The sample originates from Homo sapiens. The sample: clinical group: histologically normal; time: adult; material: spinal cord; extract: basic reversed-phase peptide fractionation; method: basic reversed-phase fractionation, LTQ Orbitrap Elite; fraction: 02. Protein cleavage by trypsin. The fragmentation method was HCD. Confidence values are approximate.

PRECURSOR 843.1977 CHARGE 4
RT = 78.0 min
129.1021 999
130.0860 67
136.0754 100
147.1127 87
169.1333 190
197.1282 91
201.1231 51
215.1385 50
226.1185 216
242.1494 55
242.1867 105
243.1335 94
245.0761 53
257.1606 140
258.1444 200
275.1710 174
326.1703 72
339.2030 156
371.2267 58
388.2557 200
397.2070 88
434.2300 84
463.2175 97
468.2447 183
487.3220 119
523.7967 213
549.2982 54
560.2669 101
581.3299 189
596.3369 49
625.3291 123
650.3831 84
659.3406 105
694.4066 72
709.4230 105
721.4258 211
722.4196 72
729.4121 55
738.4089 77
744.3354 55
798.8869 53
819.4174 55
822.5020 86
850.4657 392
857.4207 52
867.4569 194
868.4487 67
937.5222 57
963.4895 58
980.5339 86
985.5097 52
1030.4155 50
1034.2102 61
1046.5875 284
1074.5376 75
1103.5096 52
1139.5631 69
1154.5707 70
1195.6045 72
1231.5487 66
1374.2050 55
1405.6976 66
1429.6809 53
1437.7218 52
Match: (+43.01)-DIKPQLELIEDEEKLKETEPVEAYVIQK
How sure: 99%
Mods: carbamylation on the N-terminus | Chemical formula: C150H245N35O52 | Monoisotopic mass: 3368.7603 Da | Error: +0.4 ppm | Protein's organism: Homo sapiens | Observed mass: 3368.762 Da | Order not fixed by the main ion series: D1-Q5, I9-E10, D11-K16, E17-E19, P20-V21
Identified fragments: y1-H2O+ 129.1021; y7+ 850.4657; y9+ 1046.5875; y9++ 523.7967; y6+ 721.4258; y2-NH3+ 258.1444; y3+ 388.2557; b7+ 867.4569; internal-PQLEL 581.3299; internal-PQLE 468.2447; y2+ 275.1710; internal-PQL 339.2030; y2-H2O+ 257.1606; b5+ 625.3291; y4+ 487.3220; internal-PVEAYV 659.3406; internal-PVEAY 560.2669; immonium Y 136.0754; internal-VEAY 463.2175; internal-PVEA 397.2070; y1+ 147.1127; b8+ 980.5339; y5+ 650.3831; b7++ 434.2300; b6+ 738.4089; y18++ 1074.5376; internal-EPV 326.1703; y20++ 1195.6045; y1-NH3+ 130.0860; y12+ 1405.6976; y3-NH3+ 371.2267